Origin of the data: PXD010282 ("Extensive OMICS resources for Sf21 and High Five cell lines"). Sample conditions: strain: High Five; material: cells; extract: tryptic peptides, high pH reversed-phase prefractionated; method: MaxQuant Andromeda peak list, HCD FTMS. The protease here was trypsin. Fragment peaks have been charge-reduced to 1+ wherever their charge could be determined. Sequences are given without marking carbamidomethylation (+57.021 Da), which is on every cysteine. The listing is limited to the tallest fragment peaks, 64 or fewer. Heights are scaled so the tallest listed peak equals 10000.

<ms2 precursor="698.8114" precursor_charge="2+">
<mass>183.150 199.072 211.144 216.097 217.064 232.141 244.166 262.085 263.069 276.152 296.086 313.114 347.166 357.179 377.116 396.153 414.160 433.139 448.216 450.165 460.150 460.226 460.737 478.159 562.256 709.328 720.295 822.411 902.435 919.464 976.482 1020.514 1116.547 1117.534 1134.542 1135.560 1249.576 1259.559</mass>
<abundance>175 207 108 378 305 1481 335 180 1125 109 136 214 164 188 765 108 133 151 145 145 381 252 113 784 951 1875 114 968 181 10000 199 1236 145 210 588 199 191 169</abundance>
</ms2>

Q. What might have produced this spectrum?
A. M[Oxidation]DNTPLFNTDGR (confidence 99%)

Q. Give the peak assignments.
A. y2 +GR (232.141) | y3 +D (347.166) | y4 +T (448.216) | y5 +N (562.256) | y6 +F (709.328) | y7 +L (822.411) | y8 +P (919.464) | y9 +T (1020.514) | y10 +N (1134.542) | y11 +D (1249.576) | b2 +M[Oxidation]D (263.069) | b3 +N (377.116) | b4 +T (478.159) | y8-NH3 (902.435) | y10-H2O (1116.547) | y10-NH3 (1117.534) | b2-CH4SO (199.072) | b3-CH4SO (313.114) | b4-CH4SO (414.160) | b4-H2O (460.150) | a4 (450.165) | internal PL-CO (183.150) | internal PL (211.144) | internal NT (216.097)

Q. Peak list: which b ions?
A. b2, b3 and b4.

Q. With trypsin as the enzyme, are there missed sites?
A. There are none.

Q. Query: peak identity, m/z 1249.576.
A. m/z 1249.576 represents y11, namely the last 11 residues (DNTPLFNTDGR), charge 1+.